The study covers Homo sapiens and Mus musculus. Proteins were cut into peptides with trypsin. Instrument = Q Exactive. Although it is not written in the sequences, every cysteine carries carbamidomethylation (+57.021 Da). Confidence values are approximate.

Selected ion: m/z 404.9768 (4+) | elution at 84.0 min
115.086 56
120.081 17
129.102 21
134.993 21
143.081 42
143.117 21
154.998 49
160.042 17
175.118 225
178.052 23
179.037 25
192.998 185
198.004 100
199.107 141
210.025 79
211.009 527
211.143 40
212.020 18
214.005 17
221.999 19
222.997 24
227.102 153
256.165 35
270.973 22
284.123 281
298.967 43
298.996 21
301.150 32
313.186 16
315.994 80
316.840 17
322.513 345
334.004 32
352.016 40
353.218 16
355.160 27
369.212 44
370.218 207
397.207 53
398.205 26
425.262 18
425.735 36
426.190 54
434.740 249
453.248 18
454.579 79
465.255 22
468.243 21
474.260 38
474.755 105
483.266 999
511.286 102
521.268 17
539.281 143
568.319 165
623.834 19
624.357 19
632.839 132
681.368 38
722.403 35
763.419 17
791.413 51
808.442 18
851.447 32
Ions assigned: a2 at 115.086; b2 at 143.081; y1 at 175.118; internal-PE-CO at 199.107; internal-LP at 211.143; internal-PE at 227.102; b3 at 256.165; internal-PEG at 284.123; y8^3+ at 322.513; b4 at 353.218; y6^2+ at 370.218; internal-LPEG at 397.207; y3 at 425.262; y7-H2O^2+ at 425.735; y7^2+ at 434.740; y12^3+ at 454.579; y8-H2O^2+ at 474.260; y8-NH3^2+ at 474.755; y8^2+ at 483.266; a6 at 511.286; b6-H2O at 521.268; b6 at 539.281; y10^2+ at 568.319; y11-H2O^2+ at 623.834; y11^2+ at 632.839; y12^2+ at 681.368; y6-NH3 at 722.403; y7-NH3 at 851.447
Interpretation: AALPEGLPEASRLHR - 0.99
PTMs: none
Theoretical neutral mass: 1615.8794 Da
Bonds covered: 10 of 14
Neutral mass: 1615.878 Da
Order not fixed by the main ion series: A10-R12, L13-H14